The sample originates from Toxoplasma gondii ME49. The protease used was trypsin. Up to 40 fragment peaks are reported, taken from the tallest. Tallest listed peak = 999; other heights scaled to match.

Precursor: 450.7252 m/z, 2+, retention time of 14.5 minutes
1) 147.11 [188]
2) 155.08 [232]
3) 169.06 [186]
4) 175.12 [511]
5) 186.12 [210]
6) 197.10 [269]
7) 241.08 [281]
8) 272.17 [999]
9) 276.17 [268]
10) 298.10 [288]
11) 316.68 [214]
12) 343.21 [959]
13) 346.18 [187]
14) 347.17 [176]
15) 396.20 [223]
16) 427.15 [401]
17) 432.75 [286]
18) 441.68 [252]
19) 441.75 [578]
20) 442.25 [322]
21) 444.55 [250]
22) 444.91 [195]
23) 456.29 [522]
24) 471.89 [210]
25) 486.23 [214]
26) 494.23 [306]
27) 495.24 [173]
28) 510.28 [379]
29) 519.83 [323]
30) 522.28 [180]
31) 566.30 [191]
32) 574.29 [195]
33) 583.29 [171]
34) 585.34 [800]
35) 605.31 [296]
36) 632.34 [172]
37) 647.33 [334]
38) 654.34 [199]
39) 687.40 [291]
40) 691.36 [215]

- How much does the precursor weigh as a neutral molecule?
  899.436 Da, i.e. (m/z − 1.00728) × 2.

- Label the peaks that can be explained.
  m/z 175.12: y1
m/z 272.17: y2
m/z 343.21: y3
m/z 456.29: y4
m/z 585.34: y5
m/z 169.06: b2-H2O
m/z 298.10: b3-H2O
m/z 427.15: b4-H2O

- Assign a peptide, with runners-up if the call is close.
  EGEELAPR
How sure: 99%
Alternative assignments: none close

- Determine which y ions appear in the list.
  y1, y2, y3, y4 and y5.

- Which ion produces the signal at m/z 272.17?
  The ion y2 gives the peak at m/z 272.17; it corresponds to the last 2 residues (PR), charge 1+.